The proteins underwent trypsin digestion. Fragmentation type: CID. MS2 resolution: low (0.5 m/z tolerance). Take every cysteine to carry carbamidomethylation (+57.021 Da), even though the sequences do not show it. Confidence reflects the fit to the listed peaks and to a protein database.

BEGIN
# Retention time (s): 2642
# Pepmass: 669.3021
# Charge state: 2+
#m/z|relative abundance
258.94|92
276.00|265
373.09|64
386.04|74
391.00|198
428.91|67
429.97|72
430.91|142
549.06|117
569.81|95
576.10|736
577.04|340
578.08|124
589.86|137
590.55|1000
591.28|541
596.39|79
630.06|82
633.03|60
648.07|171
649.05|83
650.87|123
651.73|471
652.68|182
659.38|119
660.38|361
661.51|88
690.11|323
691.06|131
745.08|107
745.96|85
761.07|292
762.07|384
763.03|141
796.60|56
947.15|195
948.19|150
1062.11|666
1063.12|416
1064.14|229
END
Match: FQDWANPGSMGK
Conf.: 0.90
Also possible: n/a
Modifications: none
Molecular formula: C59H84N16O18S
Mass error: +2.0 ppm
Precursor neutral mass: 1336.590 Da
Residues the ladder does not order: F1-Q2, P7-K12
Annotation: {"576.10": "y6", "690.11": "y7", "761.07": "y8", "947.15": "y9", "1062.11": "y10", "276.00": "b2", "391.00": "b3", "648.07": "b5", "762.07": "b6", "258.94": "b2-17", "373.09": "b3-18", "630.06": "b5-18", "745.08": "b6-17", "549.06": "a4", "660.38": "precursor-18(2+)", "649.05": "b5 isotope", "691.06": "y7 isotope", "763.03": "b6 isotope", "948.19": "y9 isotope", "1063.12": "y10 isotope"}